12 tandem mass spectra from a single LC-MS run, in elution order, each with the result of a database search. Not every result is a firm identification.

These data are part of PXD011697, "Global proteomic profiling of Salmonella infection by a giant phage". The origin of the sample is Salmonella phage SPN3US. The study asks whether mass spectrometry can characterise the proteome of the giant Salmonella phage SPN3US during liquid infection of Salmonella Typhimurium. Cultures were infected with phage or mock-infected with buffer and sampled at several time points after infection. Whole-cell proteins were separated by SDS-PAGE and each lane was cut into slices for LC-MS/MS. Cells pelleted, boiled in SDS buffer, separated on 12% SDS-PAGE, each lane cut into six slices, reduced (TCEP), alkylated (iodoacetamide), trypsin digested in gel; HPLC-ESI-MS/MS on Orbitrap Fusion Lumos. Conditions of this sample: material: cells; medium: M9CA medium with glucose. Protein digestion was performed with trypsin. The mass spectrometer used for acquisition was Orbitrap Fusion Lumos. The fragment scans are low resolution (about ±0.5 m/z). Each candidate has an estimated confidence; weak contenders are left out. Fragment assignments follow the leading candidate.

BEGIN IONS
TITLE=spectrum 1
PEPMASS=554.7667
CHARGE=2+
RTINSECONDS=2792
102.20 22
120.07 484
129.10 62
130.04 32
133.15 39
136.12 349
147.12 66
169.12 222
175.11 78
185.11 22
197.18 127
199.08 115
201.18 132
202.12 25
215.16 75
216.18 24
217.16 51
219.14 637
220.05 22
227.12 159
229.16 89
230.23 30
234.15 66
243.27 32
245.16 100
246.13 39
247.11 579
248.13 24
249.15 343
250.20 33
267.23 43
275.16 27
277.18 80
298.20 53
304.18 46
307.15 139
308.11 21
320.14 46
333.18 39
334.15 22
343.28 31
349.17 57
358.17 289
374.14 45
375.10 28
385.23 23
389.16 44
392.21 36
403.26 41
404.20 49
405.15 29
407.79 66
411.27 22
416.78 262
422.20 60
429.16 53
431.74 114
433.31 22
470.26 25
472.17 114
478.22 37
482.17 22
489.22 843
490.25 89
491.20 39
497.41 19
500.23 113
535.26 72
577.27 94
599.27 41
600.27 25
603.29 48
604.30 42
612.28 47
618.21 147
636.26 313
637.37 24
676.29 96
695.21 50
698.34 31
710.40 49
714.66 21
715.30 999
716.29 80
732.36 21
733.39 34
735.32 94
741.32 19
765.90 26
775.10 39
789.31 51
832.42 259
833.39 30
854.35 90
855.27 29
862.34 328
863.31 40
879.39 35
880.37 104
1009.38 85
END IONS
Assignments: 175.11 = y1, 392.21 = y3, 489.22 = y4, 245.16 = y4 2+, 618.21 = y5, 715.30 = y6, 358.17 = y6 2+, 862.34 = y7, 431.74 = y7 2+, 1009.38 = y8, 247.11 = b2, 374.14 = y3-H2O, 472.17 = y4-NH3, 229.16 = b2-H2O, 219.14 = a2, 120.07 = F immonium, 490.25 = y4 13C, 716.29 = y6 13C, 863.31 = y7 13C
Ranked matches:
- VFFPEPGC[Carbamidomethyl]R | 99%
Calculated mass: 1107.5172 Da; Neutral mass: 1107.519 Da

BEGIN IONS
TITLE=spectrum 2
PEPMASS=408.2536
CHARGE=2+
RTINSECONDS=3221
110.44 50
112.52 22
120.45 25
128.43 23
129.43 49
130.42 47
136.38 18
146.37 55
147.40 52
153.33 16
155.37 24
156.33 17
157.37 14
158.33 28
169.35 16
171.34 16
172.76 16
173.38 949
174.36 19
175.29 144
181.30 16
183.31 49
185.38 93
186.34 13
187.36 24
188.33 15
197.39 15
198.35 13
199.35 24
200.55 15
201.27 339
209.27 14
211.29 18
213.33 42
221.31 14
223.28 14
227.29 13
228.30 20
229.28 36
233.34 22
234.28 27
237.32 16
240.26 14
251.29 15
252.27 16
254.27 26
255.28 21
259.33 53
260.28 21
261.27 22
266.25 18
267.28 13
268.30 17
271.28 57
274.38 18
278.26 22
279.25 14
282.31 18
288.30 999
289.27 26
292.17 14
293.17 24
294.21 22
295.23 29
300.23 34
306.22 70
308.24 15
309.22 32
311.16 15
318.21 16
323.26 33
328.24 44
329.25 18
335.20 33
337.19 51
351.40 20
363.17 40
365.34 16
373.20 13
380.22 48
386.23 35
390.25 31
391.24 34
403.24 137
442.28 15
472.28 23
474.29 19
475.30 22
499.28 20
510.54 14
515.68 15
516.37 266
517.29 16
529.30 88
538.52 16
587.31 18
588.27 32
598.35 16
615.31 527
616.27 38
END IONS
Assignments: 175.29 = y1, 288.30 = y2, 403.24 = y3, 516.37 = y4, 615.31 = y5, 201.27 = b2, 300.23 = b3, 271.28 = y2-NH3, 173.38 = a2, 517.29 = y4 13C, 616.27 = y5 13C
Ranked matches:
- SIVIDLR | 65%
- SLVLDIR | 35%
Neutral mass: 814.493 Da

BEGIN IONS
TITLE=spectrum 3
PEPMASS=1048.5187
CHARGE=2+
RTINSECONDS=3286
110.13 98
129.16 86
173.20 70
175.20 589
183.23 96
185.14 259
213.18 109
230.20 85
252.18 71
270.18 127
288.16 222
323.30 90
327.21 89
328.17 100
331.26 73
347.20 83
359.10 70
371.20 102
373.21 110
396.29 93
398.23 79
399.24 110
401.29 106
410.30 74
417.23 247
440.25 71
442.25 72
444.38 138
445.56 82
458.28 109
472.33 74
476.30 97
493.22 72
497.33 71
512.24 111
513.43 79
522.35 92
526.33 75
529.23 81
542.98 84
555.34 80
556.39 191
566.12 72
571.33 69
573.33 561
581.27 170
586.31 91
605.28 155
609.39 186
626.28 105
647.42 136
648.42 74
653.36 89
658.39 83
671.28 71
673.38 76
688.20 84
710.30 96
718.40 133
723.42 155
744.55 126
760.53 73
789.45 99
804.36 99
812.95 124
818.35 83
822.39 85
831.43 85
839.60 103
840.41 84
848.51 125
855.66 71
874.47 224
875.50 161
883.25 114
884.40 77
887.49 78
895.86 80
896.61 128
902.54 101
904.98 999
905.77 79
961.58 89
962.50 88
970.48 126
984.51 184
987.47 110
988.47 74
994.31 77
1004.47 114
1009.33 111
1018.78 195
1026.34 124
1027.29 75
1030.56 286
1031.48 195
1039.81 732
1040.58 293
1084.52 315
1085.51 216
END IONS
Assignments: 175.20 = y1, 417.23 = y3, 573.33 = y4, 744.55 = y12 2+, 812.95 = y13 2+, 848.51 = y14 2+, 904.98 = y15 2+, 173.20 = b2, 288.16 = b3, 401.29 = b4, 472.33 = b5, 609.39 = b6, 723.42 = b7, 555.34 = y4-H2O, 556.39 = y4-NH3, 270.18 = b3-H2O, 373.21 = a4, 444.38 = a5, 581.27 = a6, 1039.81 = precursor-H2O 2+, 110.13 = H immonium
Ranked matches:
- ATDIAHNC[Carbamidomethyl]GLQQVDRLER | 99%
Calculated mass: 2095.0229 Da; Neutral mass: 2095.023 Da

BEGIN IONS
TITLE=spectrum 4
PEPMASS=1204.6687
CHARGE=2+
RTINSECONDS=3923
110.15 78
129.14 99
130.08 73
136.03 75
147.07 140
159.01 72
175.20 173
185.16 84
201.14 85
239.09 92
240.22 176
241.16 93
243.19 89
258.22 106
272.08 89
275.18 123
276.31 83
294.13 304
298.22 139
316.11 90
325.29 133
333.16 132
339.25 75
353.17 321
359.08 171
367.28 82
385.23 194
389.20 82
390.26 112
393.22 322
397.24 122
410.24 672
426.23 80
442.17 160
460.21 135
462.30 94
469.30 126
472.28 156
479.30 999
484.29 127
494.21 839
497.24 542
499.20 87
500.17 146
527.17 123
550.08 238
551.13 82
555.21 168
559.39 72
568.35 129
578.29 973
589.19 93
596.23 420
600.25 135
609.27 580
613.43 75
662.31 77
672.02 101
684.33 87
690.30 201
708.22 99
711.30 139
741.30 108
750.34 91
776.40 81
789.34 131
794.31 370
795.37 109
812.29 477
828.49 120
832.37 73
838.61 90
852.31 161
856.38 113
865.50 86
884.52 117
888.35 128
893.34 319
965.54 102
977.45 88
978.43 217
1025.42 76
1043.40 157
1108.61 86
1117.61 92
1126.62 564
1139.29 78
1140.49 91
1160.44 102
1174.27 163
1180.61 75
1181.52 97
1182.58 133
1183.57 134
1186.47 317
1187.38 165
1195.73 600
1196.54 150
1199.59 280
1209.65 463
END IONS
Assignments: 175.20 = y1, 333.16 = y3, 462.30 = y4, 828.49 = y8, 1199.59 = y12, 812.29 = y16 2+, 258.22 = b2, 500.17 = b4, 613.43 = b5, 684.33 = b6, 884.52 = b8, 1209.65 = b11, 316.11 = y3-NH3, 1182.58 = y12-NH3, 240.22 = b2-H2O, 353.17 = b3-H2O, 596.23 = b5-NH3, 472.28 = a4, 1195.73 = precursor-H2O 2+
Ranked matches:
- TRLEIATVPLDSGARPVLGEASR | 99%
Calculated mass: 2407.3183 Da; Neutral mass: 2407.323 Da

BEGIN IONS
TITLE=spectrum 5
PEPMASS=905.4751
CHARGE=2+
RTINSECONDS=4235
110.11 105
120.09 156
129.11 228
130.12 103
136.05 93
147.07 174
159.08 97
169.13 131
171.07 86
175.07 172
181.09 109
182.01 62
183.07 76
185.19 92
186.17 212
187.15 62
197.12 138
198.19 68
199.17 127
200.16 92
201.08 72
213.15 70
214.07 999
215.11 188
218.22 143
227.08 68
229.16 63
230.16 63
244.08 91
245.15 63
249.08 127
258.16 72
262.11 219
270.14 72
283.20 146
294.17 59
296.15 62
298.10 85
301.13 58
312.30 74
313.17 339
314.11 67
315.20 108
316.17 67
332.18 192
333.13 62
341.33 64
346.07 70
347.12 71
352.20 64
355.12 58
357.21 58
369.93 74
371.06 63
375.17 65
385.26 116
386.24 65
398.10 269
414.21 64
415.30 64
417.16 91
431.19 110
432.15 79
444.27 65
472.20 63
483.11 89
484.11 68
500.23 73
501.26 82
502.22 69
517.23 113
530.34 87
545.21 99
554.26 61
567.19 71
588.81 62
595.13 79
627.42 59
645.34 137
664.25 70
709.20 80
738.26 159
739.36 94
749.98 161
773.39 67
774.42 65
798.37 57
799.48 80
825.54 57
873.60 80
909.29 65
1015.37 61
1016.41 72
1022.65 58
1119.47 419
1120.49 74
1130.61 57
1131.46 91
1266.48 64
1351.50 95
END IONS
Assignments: 147.07 = y1, 218.22 = y2, 332.18 = y3, 431.19 = y4, 530.34 = y5, 645.34 = y6, 773.39 = y7, 1130.61 = y10, 214.07 = b2, 313.17 = b3, 517.23 = b5, 129.11 = y1-H2O, 315.20 = y3-NH3, 414.21 = y4-NH3, 197.12 = b2-NH3, 296.15 = b3-NH3, 500.23 = b5-NH3, 186.17 = a2, 120.09 = F immonium, 136.05 = Y immonium
Ranked matches:
- VNVFGYDLEKDVVNAK | 99%
Calculated mass: 1808.9309 Da; Neutral mass: 1808.936 Da

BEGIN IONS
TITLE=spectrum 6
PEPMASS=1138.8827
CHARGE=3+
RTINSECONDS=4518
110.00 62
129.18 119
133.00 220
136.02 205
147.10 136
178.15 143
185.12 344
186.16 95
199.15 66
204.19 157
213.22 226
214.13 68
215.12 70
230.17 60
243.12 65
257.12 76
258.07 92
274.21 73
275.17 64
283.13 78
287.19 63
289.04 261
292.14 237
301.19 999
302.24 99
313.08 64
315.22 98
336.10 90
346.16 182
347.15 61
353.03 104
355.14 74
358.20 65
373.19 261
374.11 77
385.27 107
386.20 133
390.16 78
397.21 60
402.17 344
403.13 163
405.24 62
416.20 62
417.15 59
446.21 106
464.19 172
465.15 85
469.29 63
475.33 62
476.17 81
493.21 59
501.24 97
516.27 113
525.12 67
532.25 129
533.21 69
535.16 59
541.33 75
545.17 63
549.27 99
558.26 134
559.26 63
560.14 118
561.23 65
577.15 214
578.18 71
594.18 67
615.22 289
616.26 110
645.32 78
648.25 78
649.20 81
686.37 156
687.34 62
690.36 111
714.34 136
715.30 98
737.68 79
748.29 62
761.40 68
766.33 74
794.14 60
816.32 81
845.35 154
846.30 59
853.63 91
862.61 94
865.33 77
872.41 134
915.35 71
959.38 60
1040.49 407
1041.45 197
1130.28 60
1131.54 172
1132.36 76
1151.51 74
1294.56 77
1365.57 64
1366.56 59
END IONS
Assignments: 147.10 = y1, 204.19 = y2, 301.19 = y3, 402.17 = y4, 615.22 = y7, 714.34 = y8, 1131.54 = y12, 1294.56 = y13, 213.22 = b2, 373.19 = b3, 283.13 = y3-H2O, 385.27 = y4-NH3, 355.14 = b3-H2O, 185.12 = a2, 501.24 = y5 or b4, 558.26 = y6 or b5, 845.35 = y9 or b8-H2O, 110.00 = H immonium, 136.02 = Y immonium, 374.11 = b3 13C, 616.26 = y7 13C, 1132.36 = y12 13C
Ranked matches:
- VIC[Carbamidomethyl]QGFTGSQGTFHSEQAIAYGTQMVGGVTPGK as its M+1 isotope | 90%
Calculated mass: 3412.6180 Da; Neutral mass: 3413.626 Da (M+1 peak)

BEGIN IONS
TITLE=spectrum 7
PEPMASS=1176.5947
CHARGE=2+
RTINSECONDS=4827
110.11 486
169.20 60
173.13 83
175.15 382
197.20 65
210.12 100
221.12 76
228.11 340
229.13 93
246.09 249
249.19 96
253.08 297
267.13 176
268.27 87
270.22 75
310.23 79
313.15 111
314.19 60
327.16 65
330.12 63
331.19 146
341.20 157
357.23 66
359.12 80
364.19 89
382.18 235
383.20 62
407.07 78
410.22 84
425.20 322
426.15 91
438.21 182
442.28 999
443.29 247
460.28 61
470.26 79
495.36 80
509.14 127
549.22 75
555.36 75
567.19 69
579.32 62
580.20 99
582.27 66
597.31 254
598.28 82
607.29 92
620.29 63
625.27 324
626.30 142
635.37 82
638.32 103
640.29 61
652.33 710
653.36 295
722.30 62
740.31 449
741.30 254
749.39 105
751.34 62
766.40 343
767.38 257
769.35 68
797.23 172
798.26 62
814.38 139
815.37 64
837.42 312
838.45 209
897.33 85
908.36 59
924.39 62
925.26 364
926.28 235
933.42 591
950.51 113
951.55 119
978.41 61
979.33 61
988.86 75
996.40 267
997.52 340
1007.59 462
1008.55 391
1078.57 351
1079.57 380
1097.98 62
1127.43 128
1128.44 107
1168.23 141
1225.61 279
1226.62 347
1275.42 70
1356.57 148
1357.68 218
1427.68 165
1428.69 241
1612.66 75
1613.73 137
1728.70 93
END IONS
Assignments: 175.15 = y1, 442.28 = y4, 555.36 = y5, 652.33 = y6, 766.40 = y7, 837.42 = y8, 950.51 = y9, 1007.59 = y10, 1078.57 = y11, 1225.61 = y12, 1356.57 = y13, 1427.68 = y14, 933.42 = y18 2+, 997.52 = y19 2+, 1097.98 = y21 2+, 359.12 = b4, 625.27 = b6, 740.31 = b7, 797.23 = b8, 925.26 = b9, 996.40 = b10, 1127.43 = b11, 327.16 = y3-H2O, 425.20 = y4-NH3, 635.37 = y6-NH3, 749.39 = y7-NH3, 341.20 = b4-H2O, 470.26 = b5-H2O, 607.29 = b6-H2O, 722.30 = b7-H2O, 908.36 = b9-NH3, 978.41 = b10-H2O, 331.19 = a4, 460.28 = a5, 597.31 = a6, 769.35 = a8, 897.33 = a9, 228.11 = y2-H2O or b3-H2O, 246.09 = b3 or y2, 110.11 = H immonium, 426.15 = y4-NH3 13C, 443.29 = y4 13C, 626.30 = b6 13C, 653.36 = y6 13C, 741.30 = b7 13C, 798.26 = b8 13C, 838.45 = y8 13C, 926.28 = b9 13C, 1128.44 = b11 13C
Ranked matches:
- ASSIEHDGQAMFAGLANPLPVAR | 98%
Calculated mass: 2351.1692 Da; Neutral mass: 2351.175 Da

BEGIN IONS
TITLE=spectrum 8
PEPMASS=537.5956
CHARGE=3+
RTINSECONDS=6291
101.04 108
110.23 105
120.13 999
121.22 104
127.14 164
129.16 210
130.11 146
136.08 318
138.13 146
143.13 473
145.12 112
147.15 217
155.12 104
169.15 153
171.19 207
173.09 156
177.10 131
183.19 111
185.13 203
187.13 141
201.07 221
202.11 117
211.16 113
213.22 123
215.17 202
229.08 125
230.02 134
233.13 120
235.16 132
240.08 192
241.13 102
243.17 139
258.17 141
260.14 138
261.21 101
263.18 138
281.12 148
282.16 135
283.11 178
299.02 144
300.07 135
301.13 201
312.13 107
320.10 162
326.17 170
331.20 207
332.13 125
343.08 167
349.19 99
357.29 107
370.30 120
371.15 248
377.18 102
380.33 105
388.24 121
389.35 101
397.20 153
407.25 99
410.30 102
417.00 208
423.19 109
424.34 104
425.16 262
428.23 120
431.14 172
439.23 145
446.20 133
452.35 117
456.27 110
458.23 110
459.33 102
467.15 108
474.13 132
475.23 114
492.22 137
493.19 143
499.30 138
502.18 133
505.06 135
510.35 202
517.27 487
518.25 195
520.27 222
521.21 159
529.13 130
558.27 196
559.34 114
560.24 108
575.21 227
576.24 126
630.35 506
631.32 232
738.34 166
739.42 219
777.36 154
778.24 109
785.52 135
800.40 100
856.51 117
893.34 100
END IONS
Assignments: 147.15 = y1, 260.14 = y2, 388.24 = y3, 517.27 = y4, 630.35 = y5, 173.09 = b2, 230.02 = b3, 377.18 = b4, 492.22 = b5, 777.36 = y6 or y13 2+, 120.13 = F immonium, 518.25 = y4 13C, 631.32 = y5 13C
Ranked matches:
- GDGFDLNDFLEQLK | 99%
Calculated mass: 1609.7624 Da; Neutral mass: 1609.765 Da

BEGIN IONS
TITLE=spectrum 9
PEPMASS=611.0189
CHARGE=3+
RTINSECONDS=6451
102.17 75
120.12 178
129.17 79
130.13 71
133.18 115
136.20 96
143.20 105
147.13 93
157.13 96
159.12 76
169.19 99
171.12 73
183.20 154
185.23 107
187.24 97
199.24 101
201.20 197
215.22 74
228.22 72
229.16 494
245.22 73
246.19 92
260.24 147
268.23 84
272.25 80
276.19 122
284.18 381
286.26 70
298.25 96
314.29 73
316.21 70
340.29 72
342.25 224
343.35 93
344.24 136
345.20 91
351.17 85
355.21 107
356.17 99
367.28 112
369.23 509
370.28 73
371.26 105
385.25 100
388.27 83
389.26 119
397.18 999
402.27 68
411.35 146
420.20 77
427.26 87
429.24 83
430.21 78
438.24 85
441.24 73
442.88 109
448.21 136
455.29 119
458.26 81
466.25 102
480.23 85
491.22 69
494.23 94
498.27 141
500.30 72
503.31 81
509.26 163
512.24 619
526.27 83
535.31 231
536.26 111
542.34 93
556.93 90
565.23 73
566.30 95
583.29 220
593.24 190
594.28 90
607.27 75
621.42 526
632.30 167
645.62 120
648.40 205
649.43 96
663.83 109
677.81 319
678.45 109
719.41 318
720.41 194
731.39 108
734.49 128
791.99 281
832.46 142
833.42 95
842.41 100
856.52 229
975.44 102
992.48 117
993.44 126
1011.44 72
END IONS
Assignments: 147.13 = y1, 260.24 = y2, 388.27 = y3, 535.31 = y4, 648.40 = y5, 719.41 = y6, 832.46 = y7, 992.48 = y8, 645.62 = y11 2+, 229.16 = b2, 342.25 = b3, 455.29 = b4, 542.34 = b5, 420.20 = b8 2+, 500.30 = b9 2+, 556.93 = b10 2+, 129.17 = y1-H2O, 371.26 = y3-NH3, 621.42 = b6-H2O, 491.22 = b9-H2O 2+, 314.29 = a3, 427.26 = a4, 120.12 = F immonium, 536.26 = y4 13C, 649.43 = y5 13C, 720.41 = y6 13C, 833.42 = y7 13C
Ranked matches:
- LDIISPTVC[Carbamidomethyl]LALFQLK | 99%
Calculated mass: 1830.0325 Da; Neutral mass: 1830.035 Da

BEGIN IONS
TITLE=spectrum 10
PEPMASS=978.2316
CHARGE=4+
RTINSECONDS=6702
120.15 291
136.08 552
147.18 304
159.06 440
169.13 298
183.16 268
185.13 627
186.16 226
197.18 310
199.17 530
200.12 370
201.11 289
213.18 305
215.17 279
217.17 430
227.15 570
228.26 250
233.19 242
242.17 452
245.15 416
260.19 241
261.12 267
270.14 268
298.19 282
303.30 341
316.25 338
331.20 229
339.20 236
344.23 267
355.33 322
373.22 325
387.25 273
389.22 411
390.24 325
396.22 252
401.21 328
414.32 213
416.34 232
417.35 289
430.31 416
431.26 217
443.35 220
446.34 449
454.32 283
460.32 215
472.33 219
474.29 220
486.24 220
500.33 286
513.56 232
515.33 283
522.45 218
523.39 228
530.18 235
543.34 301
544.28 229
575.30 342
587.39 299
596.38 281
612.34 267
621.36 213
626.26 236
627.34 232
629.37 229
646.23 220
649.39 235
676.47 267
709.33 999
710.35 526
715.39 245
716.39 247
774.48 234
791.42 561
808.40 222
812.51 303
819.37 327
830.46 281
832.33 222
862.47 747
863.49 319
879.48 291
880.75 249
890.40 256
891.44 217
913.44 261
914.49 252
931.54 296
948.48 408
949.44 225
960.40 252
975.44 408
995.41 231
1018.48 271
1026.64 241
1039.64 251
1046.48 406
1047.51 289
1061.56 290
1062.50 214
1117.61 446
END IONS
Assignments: 147.18 = y1, 260.19 = y2, 446.34 = y3, 575.30 = y4, 676.47 = y5, 791.42 = y6, 396.22 = y6 2+, 862.47 = y7, 975.44 = y8, 1046.48 = y9, 1117.61 = y10, 213.18 = b2, 373.22 = b3, 430.31 = b4, 543.34 = b5, 715.39 = b7, 830.46 = b8, 931.54 = b9, 242.17 = y2-H2O, 913.44 = b9-H2O, 185.13 = a2, 515.33 = a5, 120.15 = F immonium, 136.08 = Y immonium, 159.06 = W immonium, 863.49 = y7 13C, 1047.51 = y9 13C
Ranked matches:
- VIC[Carbamidomethyl]GITADTIM[Oxidation]LQPFPEYNAAQVDEAALADTEWLK | 99%
Calculated mass: 3908.8852 Da; Neutral mass: 3908.897 Da

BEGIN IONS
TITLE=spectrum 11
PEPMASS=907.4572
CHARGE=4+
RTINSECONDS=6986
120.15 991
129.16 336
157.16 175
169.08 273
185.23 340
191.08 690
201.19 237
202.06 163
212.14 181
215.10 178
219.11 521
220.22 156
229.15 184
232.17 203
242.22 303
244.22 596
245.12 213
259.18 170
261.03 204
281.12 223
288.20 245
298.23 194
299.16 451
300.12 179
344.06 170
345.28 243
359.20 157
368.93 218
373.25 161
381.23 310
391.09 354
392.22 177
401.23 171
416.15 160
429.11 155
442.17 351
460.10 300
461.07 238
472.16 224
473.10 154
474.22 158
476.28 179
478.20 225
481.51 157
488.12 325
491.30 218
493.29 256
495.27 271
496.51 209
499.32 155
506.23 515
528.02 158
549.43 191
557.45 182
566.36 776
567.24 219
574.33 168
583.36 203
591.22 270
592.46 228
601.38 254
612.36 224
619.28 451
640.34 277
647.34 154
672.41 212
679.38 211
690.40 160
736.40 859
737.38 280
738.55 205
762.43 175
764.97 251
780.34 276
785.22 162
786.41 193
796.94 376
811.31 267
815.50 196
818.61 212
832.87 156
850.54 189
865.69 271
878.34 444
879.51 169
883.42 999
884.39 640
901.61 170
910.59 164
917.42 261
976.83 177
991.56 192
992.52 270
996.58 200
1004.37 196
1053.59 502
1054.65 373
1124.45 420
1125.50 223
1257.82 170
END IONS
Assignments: 244.22 = y2, 381.23 = y3, 566.36 = y5, 679.38 = y6, 736.40 = y7, 883.42 = y8, 996.58 = y9, 1053.59 = y10, 1124.45 = y11, 1257.82 = y24 2+, 219.11 = b2, 391.09 = b4, 506.23 = b5, 619.28 = b6, 917.42 = b9, 129.16 = y1-H2O, 491.30 = y4-H2O, 191.08 = a2, 478.20 = a5, 120.15 = F immonium, 567.24 = y5 13C, 737.38 = y7 13C, 884.39 = y8 13C, 1054.65 = y10 13C, 1125.50 = y11 13C
Ranked matches:
- FAGDDLPSNPVAC[Carbamidomethyl]ALAIADKM[Oxidation]DTLAGIFGIGQHPK | 99%
Calculated mass: 3625.7909 Da; Neutral mass: 3625.800 Da

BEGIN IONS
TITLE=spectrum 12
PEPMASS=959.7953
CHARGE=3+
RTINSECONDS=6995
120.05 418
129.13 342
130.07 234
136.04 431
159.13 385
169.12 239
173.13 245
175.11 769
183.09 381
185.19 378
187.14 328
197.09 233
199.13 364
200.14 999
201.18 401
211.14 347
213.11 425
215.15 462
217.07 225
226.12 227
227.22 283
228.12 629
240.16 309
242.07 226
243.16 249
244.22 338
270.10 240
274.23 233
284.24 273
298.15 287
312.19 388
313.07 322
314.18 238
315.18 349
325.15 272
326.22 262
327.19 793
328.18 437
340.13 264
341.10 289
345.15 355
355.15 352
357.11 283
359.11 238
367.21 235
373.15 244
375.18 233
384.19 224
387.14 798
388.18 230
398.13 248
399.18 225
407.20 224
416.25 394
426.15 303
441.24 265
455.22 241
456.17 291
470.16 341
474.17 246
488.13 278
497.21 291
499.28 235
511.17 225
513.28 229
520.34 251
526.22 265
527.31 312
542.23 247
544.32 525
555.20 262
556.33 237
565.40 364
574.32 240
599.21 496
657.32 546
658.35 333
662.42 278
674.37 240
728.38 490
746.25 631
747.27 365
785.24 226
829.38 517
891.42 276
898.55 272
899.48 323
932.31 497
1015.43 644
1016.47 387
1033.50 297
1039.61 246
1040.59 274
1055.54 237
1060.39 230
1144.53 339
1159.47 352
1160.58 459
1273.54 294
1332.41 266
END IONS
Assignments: 175.11 = y1, 274.23 = y2, 345.15 = y3, 173.13 = y3 2+, 416.25 = y4, 544.32 = y5, 657.32 = y6, 728.38 = y7, 829.38 = y8, 1015.43 = y10, 1144.53 = y11, 1273.54 = y12, 387.14 = b3, 599.21 = b5, 932.31 = b7, 1060.39 = b8, 574.32 = b9 2+, 674.37 = b11 2+, 327.19 = y3-H2O, 526.22 = y5-H2O, 129.13 = a1, 359.11 = a3, 456.17 = a4, 746.25 = b6 or b13 2+, 120.05 = F immonium, 159.13 = W immonium, 388.18 = b3 13C, 1016.47 = y10 13C
Ranked matches:
- RDDPDFWQSVTGSIEEGETALQAAVR | 99%
Calculated mass: 2876.3577 Da; Neutral mass: 2876.364 Da